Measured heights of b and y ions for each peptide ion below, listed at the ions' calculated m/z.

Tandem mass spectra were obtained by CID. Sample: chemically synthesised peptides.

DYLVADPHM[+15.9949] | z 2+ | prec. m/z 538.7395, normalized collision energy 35
* 279.098 | 0.27 (b2)
* 303.112 | 0.05 (y2)
* 392.182 | 0.56 (b3)
* 400.165 | 0.58 (y3)
* 481.226 | 0.02 (y8(2+))
* 491.250 | 0.79 (b4)
* 515.192 | 0.32 (y4)
* 562.287 | 0.31 (b5)
* 586.229 | 1.00 (y5)
* 677.314 | 0.23 (b6)
* 685.297 | 0.60 (y6)
* 798.381 | 0.27 (y7)

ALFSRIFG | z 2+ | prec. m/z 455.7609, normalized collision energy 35
* 185.128 | 0.26 (b2)
* 223.108 | 0.30 (y2)
* 288.169 | 0.02 (b5(2+))
* 290.166 | 0.02 (y5(2+))
* 332.197 | 0.13 (b3)
* 336.192 | 0.04 (y3)
* 344.711 | 0.03 (b6(2+))
* 363.700 | 0.42 (y6(2+))
* 418.245 | 0.67 (b7(2+))
* 419.229 | 0.25 (b4)
* 420.242 | 0.07 (y7(2+))
* 492.293 | 0.05 (y4)
* 575.330 | 0.09 (b5)
* 579.325 | 0.22 (y5)
* 688.414 | 0.55 (b6)
* 726.393 | 1.00 (y6)
* 835.482 | 0.01 (b7)

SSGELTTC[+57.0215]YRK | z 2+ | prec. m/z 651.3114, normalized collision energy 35
* 232.093 | 0.01 (b3)
* 303.214 | 0.04 (y2)
* 361.135 | 0.14 (b4)
* 414.705 | 0.03 (y6(2+))
* 466.277 | 0.13 (y3)
* 471.247 | 0.19 (y7(2+))
* 474.219 | 0.10 (b5)
* 535.769 | 0.09 (y8(2+))
* 564.279 | 0.55 (y9(2+))
* 575.267 | 0.07 (b6)
* 578.259 | 0.03 (b10(2+))
* 607.795 | 0.20 (y10(2+))
* 626.308 | 0.29 (y4)
* 676.315 | 0.03 (b7)
* 727.356 | 0.64 (y5)
* 828.403 | 1.00 (y6)
* 941.487 | 0.51 (y7)
* 999.409 | 0.01 (b9)
* 1070.530 | 0.03 (y8)
* 1127.551 | 0.07 (y9)
* 1155.510 | 0.10 (b10)

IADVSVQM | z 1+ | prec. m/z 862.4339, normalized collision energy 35
* 278.117 | 0.09 (y2)
* 300.155 | 0.13 (b3)
* 377.185 | 0.06 (y3)
* 399.224 | 0.14 (b4)
* 464.217 | 0.18 (y4)
* 486.256 | 0.18 (b5)
* 563.286 | 0.07 (y5)
* 585.324 | 0.97 (b6)
* 678.313 | 0.12 (y6)
* 713.383 | 1.00 (b7)
* 749.350 | 0.02 (y7)

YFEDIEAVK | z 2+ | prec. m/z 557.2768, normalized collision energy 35
* 246.181 | 0.01 (y2)
* 311.139 | 0.28 (b2)
* 317.218 | 0.04 (y3)
* 440.182 | 0.07 (b3)
* 446.261 | 0.05 (y4)
* 475.745 | 0.02 (y8(2+))
* 668.293 | 0.03 (b5)
* 674.372 | 0.19 (y6)
* 797.335 | 0.02 (b6)
* 803.415 | 1.00 (y7)
* 868.372 | 0.02 (b7)
* 950.483 | 0.08 (y8)
* 967.441 | 0.07 (b8)

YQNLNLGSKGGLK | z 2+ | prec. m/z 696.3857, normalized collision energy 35
* 260.197 | 0.02 (y2)
* 292.129 | 0.53 (b2)
* 317.218 | 0.05 (y3)
* 374.240 | 0.27 (y4)
* 406.172 | 0.25 (b3)
* 437.261 | 0.04 (y9(2+))
* 493.803 | 0.03 (y10(2+))
* 502.335 | 0.15 (y5)
* 519.256 | 0.18 (b4)
* 538.280 | 0.03 (b10(2+))
* 550.825 | 0.35 (y11(2+))
* 566.791 | 0.07 (b11(2+))
* 589.367 | 0.18 (y6)
* 614.854 | 0.17 (y12(2+))
* 623.333 | 0.05 (b12(2+))
* 633.299 | 0.25 (b5)
* 646.388 | 0.93 (y7)
* 746.383 | 0.21 (b6)
* 759.472 | 0.49 (y8)
* 803.405 | 0.04 (b7)
* 873.515 | 1.00 (y9)
* 890.437 | 0.03 (b8)
* 986.599 | 0.36 (y10)
* 1018.532 | 0.05 (b9)
* 1075.553 | 0.05 (b10)
* 1100.642 | 0.98 (y11)
* 1132.575 | 0.05 (b11)
* 1228.701 | 0.04 (y12)
* 1245.659 | 0.17 (b12)

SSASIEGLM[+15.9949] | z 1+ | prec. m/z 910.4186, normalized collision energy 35
* 279.137 | 0.08 (y2)
* 336.159 | 0.13 (y3)
* 446.225 | 0.08 (b5)
* 465.201 | 0.93 (y4)
* 575.267 | 0.35 (b6)
* 578.285 | 0.43 (y5)
* 632.289 | 0.25 (b7)
* 665.317 | 0.40 (y6)
* 736.355 | 0.27 (y7)
* 745.373 | 1.00 (b8)